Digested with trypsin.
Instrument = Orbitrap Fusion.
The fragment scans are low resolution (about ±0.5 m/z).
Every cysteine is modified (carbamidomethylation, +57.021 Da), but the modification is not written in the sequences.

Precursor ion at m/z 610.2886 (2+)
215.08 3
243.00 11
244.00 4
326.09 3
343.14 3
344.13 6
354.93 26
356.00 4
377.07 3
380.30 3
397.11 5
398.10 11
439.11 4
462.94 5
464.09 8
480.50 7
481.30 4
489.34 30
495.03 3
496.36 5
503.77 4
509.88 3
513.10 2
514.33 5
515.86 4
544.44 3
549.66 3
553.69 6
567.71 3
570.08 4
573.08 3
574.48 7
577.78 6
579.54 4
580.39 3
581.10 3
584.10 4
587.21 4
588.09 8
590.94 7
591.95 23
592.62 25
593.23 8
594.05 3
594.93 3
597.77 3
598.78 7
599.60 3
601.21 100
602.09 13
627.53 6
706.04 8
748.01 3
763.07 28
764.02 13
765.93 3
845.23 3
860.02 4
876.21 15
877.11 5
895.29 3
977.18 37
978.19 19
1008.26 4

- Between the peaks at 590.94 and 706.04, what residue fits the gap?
  The gap comes to 115.10. The residue that fits is aspartate (D), residue mass 115.03.

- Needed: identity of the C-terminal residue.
  K (lysine).

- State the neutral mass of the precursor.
  1218.563 Da, the result of (m/z minus 1.00728) times 2.

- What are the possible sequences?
  LETLGDDEEAK, 98%

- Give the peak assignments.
  243.00 b2, 326.09 b3-18, 439.11 b4-18, 489.34 y9^2, 573.08 y5-18, 590.94 y5, 601.21 precursor-18^2, 706.04 y6, 763.07 y7, 764.02 y7 isotope, 876.21 y8, 877.11 y8 isotope, 977.18 y9, 978.19 y9 isotope

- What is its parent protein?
  J domain-containing protein (KP509_33G054800, A0A8T2QPT0), residues 238 to 248.

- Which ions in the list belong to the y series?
  y5, y6, y7, y8 and y9.

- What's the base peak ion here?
  m/z 601.21 is due to precursor-18^2, that is, the whole peptide after loss of water.

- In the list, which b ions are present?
  b2.